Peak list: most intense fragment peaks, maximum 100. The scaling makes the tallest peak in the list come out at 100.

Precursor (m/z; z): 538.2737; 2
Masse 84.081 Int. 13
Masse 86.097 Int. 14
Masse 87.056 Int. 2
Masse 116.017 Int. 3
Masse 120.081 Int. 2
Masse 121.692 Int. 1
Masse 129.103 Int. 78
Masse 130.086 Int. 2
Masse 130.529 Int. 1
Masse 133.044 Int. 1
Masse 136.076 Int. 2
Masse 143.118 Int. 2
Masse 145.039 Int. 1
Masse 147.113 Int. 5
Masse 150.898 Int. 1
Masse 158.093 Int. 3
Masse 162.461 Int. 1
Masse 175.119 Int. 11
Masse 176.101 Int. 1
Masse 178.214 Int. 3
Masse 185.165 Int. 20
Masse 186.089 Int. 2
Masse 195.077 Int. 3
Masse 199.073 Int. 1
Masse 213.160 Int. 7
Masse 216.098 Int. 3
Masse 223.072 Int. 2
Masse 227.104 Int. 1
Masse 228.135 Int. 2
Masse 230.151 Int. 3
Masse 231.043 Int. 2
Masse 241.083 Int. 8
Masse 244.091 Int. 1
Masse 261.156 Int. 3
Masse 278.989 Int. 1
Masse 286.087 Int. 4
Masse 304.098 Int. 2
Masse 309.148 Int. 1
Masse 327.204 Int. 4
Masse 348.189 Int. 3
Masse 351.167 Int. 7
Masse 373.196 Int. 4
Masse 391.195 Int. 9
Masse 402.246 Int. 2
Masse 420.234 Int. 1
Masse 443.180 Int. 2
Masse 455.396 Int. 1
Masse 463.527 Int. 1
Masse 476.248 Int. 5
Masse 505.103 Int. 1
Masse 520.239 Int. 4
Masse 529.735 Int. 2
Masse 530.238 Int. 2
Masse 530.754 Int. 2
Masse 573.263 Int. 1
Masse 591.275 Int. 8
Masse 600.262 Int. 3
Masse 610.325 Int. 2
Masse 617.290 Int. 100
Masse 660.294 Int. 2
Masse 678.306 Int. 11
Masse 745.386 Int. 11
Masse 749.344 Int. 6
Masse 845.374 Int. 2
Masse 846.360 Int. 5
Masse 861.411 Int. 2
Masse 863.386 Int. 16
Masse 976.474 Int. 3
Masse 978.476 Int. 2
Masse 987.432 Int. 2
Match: VLNASN(+0.98)GASNK
How sure: 0.99
Also possible: none
Modified residues: deamidation on N6; Calculated monoisotopic mass: 1074.5306 Da; Intensity explained: 49%; Bonds covered: 9 of 10; Measured neutral mass: 1074.533 Da; Residues whose order the peaks leave open: G7-A8
Annotation:
- 147.113: y1
- 261.156: y2
- 348.189: y3
- 476.248: y5
- 591.275: y6
- 678.306: y7
- 749.344: y8
- 863.386: y9
- 976.474: y10
- 213.160: b2
- 327.204: b3
- 129.103: y1-H2O
- 130.086: y1-NH3
- 573.263: y6-H2O
- 660.294: y7-H2O
- 845.374: y9-H2O
- 846.360: y9-NH3
- 185.165: a2
- 216.098: int. GAS
- 244.091: int. N(+0.98)GA
- 84.081: imm(K-NH3)
- 86.097: imm(L/I)
- 87.056: imm(N)

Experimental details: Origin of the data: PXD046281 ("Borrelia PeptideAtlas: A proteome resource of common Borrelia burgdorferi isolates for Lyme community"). The material is from Borreliella burgdorferi. Sample conditions: run type: fraction series; strain: B31-5A4; extract: total proteome, high pH reversed-phase fractionation; fraction: fraction 3.